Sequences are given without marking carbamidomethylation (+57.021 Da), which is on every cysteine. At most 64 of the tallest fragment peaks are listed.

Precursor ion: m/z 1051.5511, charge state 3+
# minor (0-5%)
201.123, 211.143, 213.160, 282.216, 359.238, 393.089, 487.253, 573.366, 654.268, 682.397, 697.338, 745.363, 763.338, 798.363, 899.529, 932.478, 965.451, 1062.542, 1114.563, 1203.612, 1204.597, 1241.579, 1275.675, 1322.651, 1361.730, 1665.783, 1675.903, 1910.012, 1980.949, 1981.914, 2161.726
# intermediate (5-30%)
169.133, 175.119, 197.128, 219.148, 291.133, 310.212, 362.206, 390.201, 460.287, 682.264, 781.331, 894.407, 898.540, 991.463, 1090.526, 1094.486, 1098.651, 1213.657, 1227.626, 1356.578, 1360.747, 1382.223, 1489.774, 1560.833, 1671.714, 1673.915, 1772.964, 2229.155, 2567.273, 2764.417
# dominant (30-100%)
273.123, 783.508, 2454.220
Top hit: [+42.0106]-TFVPVIPEACSHVLAEFDSLDPLLTALR, 99%
Mods: acetylation on the N-terminus
Molecular formula: C144H226N34O43S
Calculated monoisotopic mass: 3151.6264 Da
Share of listed intensity explained: 75%
Backbone bonds with an ion: 20 of 27
Order not shown by the fragments: T1-F2, P7-E8, A9-S11, S19-L20, P22-L23, A26-L27
Ion assignments:
169.13  internal VP-CO
175.12  y1+
197.13  internal VP
201.12  internal SL
211.14  internal IP
213.16  internal VI
273.12  b2-H2O+
291.13  b2+
310.21  internal PVI
359.24  y3+
362.21  a3+
390.20  b3+
460.29  y4+
487.25  b4+
573.37  y5+
682.26  internal PEACSH
783.51  y7+
898.54  y8+
1098.65  y10+
1114.56  y20++
1213.66  y11+
1227.63  y22++
1360.75  y12+
1382.22  y25++
1489.77  y13+
1560.83  y14+
1673.92  y15+
1772.96  y16+
1910.01  y17+
2454.22  y22+
2567.27  y23+

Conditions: Sample species: Cricetulus griseus. Recorded for this sample: strain: CHO cells; material: cells; extract: membrane fraction. Digested with trypsin. Run on Q Exactive HF. Where isotope peaks gave a fragment's charge, it was converted to its singly charged m/z.